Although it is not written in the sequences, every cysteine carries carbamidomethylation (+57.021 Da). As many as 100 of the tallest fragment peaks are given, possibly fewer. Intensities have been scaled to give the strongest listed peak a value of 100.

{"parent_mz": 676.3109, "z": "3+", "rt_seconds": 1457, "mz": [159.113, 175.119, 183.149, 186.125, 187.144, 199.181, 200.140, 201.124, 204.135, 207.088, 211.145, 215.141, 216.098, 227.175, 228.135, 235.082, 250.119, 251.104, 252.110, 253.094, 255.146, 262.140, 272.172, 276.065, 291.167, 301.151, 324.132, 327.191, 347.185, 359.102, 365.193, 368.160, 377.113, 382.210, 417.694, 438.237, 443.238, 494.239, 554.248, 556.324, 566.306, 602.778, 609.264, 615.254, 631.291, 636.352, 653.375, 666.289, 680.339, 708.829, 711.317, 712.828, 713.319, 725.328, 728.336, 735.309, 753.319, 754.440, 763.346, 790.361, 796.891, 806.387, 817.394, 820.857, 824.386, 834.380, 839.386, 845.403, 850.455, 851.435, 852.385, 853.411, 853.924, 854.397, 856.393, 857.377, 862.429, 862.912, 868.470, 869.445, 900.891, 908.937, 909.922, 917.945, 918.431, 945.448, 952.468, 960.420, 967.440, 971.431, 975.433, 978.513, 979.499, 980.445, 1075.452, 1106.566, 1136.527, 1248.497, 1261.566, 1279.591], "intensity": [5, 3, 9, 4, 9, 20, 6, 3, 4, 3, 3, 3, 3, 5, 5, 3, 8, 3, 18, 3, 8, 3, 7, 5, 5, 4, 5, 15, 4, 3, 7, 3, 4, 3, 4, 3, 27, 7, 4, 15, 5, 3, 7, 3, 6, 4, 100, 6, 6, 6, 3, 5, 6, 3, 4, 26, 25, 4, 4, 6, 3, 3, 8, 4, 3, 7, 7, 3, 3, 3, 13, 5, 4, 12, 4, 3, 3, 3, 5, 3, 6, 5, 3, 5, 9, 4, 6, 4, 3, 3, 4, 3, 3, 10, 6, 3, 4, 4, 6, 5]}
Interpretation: IICDTYGGW[+15.9949]GAHGGGAFSGK [40%]
Measured neutral mass: 2025.911 Da
Peaks accounted for:
mz,ion
186.125,y2-H2O
199.181,a2
204.135,y2
227.175,b2
291.167,y3
438.237,y4
602.778,y13^2
631.291,y14^2
680.339,y8
712.828,y15^2
763.346,y16^2
817.394,y9
820.857,y17^2
900.891,y18^2
945.448,y11
1261.566,y14

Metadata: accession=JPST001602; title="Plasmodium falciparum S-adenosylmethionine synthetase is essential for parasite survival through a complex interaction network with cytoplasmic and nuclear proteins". Sample conditions: organism: Plasmodium falciparum; strain: NF54; extract: streptavidin pull-down of biotinylated proteins; method: nanoLC-MS/MS Orbitrap Exploris 480 DDA positive mode. The peptides result from digestion with trypsin. Fragmentation used: HCD.